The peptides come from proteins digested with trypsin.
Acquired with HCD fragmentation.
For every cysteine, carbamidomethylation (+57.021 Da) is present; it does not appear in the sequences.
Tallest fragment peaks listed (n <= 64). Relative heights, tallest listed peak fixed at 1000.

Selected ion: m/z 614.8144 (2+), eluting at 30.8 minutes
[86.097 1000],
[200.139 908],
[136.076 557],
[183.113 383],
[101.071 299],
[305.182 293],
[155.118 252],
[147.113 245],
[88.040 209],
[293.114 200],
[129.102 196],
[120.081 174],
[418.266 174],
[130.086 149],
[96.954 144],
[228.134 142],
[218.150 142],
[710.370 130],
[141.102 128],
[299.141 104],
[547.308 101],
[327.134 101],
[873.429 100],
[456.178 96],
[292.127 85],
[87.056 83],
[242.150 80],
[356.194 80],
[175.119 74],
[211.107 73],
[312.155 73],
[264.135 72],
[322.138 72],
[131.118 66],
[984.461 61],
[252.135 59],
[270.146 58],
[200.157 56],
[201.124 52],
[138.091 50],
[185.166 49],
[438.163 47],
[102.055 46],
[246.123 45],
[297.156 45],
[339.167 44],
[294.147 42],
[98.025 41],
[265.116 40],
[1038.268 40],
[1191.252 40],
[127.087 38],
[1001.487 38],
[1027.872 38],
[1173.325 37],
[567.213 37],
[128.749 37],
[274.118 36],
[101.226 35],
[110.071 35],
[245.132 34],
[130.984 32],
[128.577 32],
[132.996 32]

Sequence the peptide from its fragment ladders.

Precursor at m/z 614.8144 and 2+, hence neutral mass 1227.614 Da.

y ions, from the C-terminus, starting at water plus a proton (19.018):
y1 147.113: +128.095 = K
y2 218.150: +71.037 = A
y3 305.182: +87.032 = S
y4 418.266: +113.084 = L/I
y5 547.308: +129.042 = E
y6 710.370: +163.062 = Y
y7 873.429: +163.059 = Y
y8 1001.487: +128.058 = Q
Step from the final y ion to the whole peptide (MH+): 227.13 = a gap that may be A + R, or L/I + N, or Q + V (this step gives no order)

b series from the N-terminal end, starting value H+ (1.007):
b2 228.134: +227.127 = a gap that may be A + R, or L/I + N, or Q + V (this step gives no order)
b3 356.194: +128.060 = Q

These singly charged ions give only part of the sequence: [227.127 Da]QYYELSAK. I and L are not distinguished.

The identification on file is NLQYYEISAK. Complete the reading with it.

- NL: calculated 227.127, observed 227.127
Peptide mass: 1227.614 Da (calculated).

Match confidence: almost certain
Peak assignments: imm(L/I) 86.097, a1 87.056, imm(Q) 101.071, imm(E) 102.055, y1-H2O 129.102, y1-NH3 130.086, imm(Y) 136.076, y1 147.113, a2 200.139, y2-NH3 201.124, b2-NH3 211.107, y2 218.150, b2 228.134, internal LQ 242.150, internal QY-CO 264.135, internal YE-CO 265.116, internal QY 292.127, internal YE 293.114, internal YY-CO 299.141, y3 305.182, internal YY 327.134, b3-NH3 339.167, b3 356.194, y4 418.266, internal YYE-H2O 438.163, internal YYE 456.178, y5 547.308, y6 710.370, y7 873.429, y8-NH3 984.461, y8 1001.487